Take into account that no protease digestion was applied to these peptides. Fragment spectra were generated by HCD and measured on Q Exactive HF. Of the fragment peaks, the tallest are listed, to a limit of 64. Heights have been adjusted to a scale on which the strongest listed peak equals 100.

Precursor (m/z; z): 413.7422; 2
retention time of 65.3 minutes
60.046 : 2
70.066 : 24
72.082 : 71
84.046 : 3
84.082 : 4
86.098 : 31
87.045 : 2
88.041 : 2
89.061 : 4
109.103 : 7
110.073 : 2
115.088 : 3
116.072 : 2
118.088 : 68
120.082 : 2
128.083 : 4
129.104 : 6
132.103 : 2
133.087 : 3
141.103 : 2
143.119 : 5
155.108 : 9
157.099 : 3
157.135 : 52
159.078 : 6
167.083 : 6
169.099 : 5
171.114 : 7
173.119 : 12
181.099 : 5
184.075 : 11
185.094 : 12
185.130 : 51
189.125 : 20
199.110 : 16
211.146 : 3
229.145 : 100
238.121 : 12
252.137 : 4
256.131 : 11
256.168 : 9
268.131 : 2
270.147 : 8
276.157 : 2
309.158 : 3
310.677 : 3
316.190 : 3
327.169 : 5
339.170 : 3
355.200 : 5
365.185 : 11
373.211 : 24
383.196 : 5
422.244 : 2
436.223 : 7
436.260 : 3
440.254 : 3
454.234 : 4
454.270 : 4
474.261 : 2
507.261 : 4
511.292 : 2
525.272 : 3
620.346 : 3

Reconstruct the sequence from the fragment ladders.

Neutral precursor mass: 825.470 Da, from m/z 413.7422 at charge 2+.

Beginning at water plus a proton (19.018), read the y ions from the C-terminus:
y1 118.088: +99.070 = V
y2 189.125: +71.037 = A
y3 276.157: +87.032 = S
y4 373.211: +97.054 = P
y5 474.261: +101.050 = T
Gap from the last y ion to MH+: 352.22 = a stretch that the mass alone does not identify

b series, read from the N-terminus, starting from a proton (1.007):
b2 185.130: +184.123 = tentatively A + L/I, order unknown
b3 256.168: +71.038 = A
b5 454.270: +198.102 = tentatively P + T, order unknown

The complement of y 474.261 lies 97.06 from b 256.168: P

From these steps alone: <gap 184.123>APTPSAV.

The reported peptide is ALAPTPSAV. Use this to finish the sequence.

184.123 Da is AL, whose residues add up to 184.121.
Calculated mass 825.460 Da; observed 825.470 Da.

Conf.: 99%
Peak labels:
| m/z | ion |
|---|---|
| 60.046 | imm(S) |
| 70.066 | imm(P) |
| 72.082 | imm(V) |
| 86.098 | imm(L/I) |
| 118.088 | y1 |
| 141.103 | internal-AP-28 |
| 157.099 | internal-PS-28 |
| 157.135 | a2 |
| 159.078 | internal-SA |
| 167.083 | internal-PS-18 |
| 169.099 | internal-AP |
| 171.114 | y2-18 |
| 181.099 | internal-PT-18 |
| 185.094 | internal-PS |
| 185.130 | b2 |
| 189.125 | y2 |
| 199.110 | internal-PT |
| 238.121 | internal-PSA-18 |
| 252.137 | internal-APT-18 |
| 256.131 | internal-PSA |
| 256.168 | b3 |
| 270.147 | internal-APT |
| 276.157 | y3 |
| 355.200 | y4-18 |
| 373.211 | y4 |
| 383.196 | internal-PTPS |
| 436.260 | b5-18 |
| 454.234 | internal-PTPSA |
| 454.270 | b5 |
| 474.261 | y5 |
| 620.346 | b7-18 |